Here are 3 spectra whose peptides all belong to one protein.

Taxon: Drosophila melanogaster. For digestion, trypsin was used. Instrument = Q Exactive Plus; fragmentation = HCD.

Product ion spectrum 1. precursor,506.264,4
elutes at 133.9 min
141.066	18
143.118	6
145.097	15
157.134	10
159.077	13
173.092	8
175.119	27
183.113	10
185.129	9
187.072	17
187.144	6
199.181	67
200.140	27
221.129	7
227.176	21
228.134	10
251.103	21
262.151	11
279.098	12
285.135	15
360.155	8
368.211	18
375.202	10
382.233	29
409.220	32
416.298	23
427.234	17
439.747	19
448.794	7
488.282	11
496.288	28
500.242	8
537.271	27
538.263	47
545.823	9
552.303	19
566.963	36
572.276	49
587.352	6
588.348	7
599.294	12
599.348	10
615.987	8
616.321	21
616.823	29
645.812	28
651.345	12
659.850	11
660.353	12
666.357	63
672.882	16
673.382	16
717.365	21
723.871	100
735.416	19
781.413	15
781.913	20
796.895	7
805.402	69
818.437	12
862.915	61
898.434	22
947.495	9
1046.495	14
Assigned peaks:
| m/z | ion |
|---|---|
| 175.119 | y1 |
| 416.298 | y3 |
| 588.348 | y5 |
| 735.416 | y6 |
| 368.211 | y6^2+ |
| 947.495 | y8 |
| 552.303 | y9^2+ |
| 616.823 | y10^2+ |
| 666.357 | y11^2+ |
| 723.871 | y12^2+ |
| 805.402 | y13^2+ |
| 537.271 | y13^3+ |
| 862.915 | y14^2+ |
| 898.434 | y15^2+ |
| 599.294 | y15^3+ |
| 227.176 | b2 |
| 200.140 | y3-17^2+ |
| 796.895 | y13-17^2+ |
| 199.181 | a2 |
| 157.134 | int. LA-28 |
| 159.077 | int. AD-28 |
| 185.129 | int. LA |
| 187.072 | int. AD |
| 251.103 | int. DY-28 |
| 279.098 | int. DY |
| 360.155 | int. PDF |
Top candidate: LLADYDVERPDFGDKLR
Chance of being right: 99%

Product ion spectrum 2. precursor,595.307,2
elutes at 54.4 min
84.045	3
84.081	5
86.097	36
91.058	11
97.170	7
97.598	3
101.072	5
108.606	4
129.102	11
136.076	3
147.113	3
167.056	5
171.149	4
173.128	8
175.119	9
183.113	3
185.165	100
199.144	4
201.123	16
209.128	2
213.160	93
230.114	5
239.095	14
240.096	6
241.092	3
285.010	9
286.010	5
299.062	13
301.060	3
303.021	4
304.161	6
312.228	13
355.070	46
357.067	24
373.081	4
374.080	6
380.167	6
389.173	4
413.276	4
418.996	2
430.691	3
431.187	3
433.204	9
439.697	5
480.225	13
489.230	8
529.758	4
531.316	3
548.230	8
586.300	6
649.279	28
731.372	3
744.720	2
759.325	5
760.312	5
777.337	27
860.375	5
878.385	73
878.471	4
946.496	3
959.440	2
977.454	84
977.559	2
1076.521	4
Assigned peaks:
| m/z | ion |
|---|---|
| 175.119 | y1 |
| 304.161 | y2 |
| 433.204 | y3 |
| 548.230 | y4 |
| 649.279 | y5 |
| 777.337 | y6 |
| 389.173 | y6^2+ |
| 878.385 | y7 |
| 439.697 | y7^2+ |
| 977.454 | y8 |
| 489.230 | y8^2+ |
| 1076.521 | y9 |
| 213.160 | b2 |
| 312.228 | b3 |
| 413.276 | b4 |
| 759.325 | y6-18 |
| 760.312 | y6-17 |
| 380.167 | y6-18^2+ |
| 860.375 | y7-18 |
| 430.691 | y7-18^2+ |
| 431.187 | y7-17^2+ |
| 959.440 | y8-18 |
| 480.225 | y8-18^2+ |
| 529.758 | y9-18^2+ |
| 185.165 | a2 |
| 586.300 | parent-18^2+ |
| 171.149 | int. VV-28 |
| 173.128 | int. VT-28 |
| 183.113 | int. VT-18 |
| 199.144 | int. VV |
| 201.123 | int. VT |
| 230.114 | int. TQ |
| 84.045 | Imm-E-18 |
| 86.097 | Imm-L/I |
| 101.072 | Imm-Q |
Top candidate: LVVTQTDEER
Chance of being right: 99%

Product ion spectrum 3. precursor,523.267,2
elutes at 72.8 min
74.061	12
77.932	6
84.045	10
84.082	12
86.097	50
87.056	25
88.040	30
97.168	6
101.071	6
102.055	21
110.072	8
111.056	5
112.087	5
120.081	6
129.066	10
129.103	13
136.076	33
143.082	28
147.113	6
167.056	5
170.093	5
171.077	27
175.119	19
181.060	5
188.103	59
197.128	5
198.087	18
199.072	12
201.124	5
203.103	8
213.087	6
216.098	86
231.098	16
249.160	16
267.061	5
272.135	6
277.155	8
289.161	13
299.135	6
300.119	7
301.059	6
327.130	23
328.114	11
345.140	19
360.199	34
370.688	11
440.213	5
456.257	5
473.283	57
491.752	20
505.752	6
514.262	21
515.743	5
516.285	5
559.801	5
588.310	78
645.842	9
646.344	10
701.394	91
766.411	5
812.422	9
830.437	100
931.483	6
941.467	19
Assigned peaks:
| m/z | ion |
|---|---|
| 175.119 | y1 |
| 289.161 | y2 |
| 360.199 | y3 |
| 473.283 | y4 |
| 588.310 | y5 |
| 701.394 | y6 |
| 830.437 | y7 |
| 931.483 | y8 |
| 216.098 | b2 |
| 345.140 | b3 |
| 272.135 | y2-17 |
| 456.257 | y4-17 |
| 812.422 | y7-18 |
| 198.087 | b2-18 |
| 199.072 | b2-17 |
| 327.130 | b3-18 |
| 328.114 | b3-17 |
| 440.213 | b4-18 |
| 87.056 | a1 |
| 188.103 | a2 |
| 514.262 | parent-18^2+ |
| 203.103 | int. TE-28 |
| 213.087 | int. TE-18 |
| 231.098 | int. TE |
| 74.061 | Imm-T |
| 84.045 | Imm-E-18 |
| 86.097 | Imm-L/I |
| 88.040 | Imm-D |
| 102.055 | Imm-E |
| 112.087 | Imm-R-17 |
Top candidate: NTELDLANR
Chance of being right: 99%

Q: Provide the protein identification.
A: RNA-binding protein 4F (Rnp4F, Q9W4D2).

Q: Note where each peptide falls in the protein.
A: LVVTQTDEER (210-219), LLADYDVERPDFGDKLR (261-277), NTELDLANR (418-426).

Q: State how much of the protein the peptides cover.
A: Coverage = 36/941 residues = 4%.